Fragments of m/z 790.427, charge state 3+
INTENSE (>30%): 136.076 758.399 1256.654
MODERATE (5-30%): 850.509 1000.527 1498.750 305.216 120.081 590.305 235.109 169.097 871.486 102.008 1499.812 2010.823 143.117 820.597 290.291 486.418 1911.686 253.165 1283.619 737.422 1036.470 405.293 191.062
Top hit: IRPAE[+57.0215]LLYADGIELPALAC[+57.0215]AR
Match probability: 20%
Close rivals: [+57.0215]-IRPAELLYADGIELPALAC[+57.0215]AR, probability 10%; something unlisted, probability 70%
The doubt is over which residue is modified.
Marked peaks (best match): 136.076 = imm Y; 169.097 = int. PA; 235.109 = int. YA; 253.165 = b2-NH3; 590.305 = y5; 737.422 = b6; 758.399 = y7; 850.509 = b7; 871.486 = y8; 1000.527 = y9; 1256.654 = b11

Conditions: The sample under study is from Cupriavidus necator H16. Conditions of this sample: strain: Re2058/pCB113 (derived from H16); material: promoter pull-down eluate from crude protein extract; medium: mineral salts medium with canola oil and urea; treatment: promoter DNA pull-down. Protease for the digest: trypsin. Which instrument? Q Exactive HF. These are deconvoluted peaks, so an ion of higher charge, the precursor included, can appear at its 1+ m/z.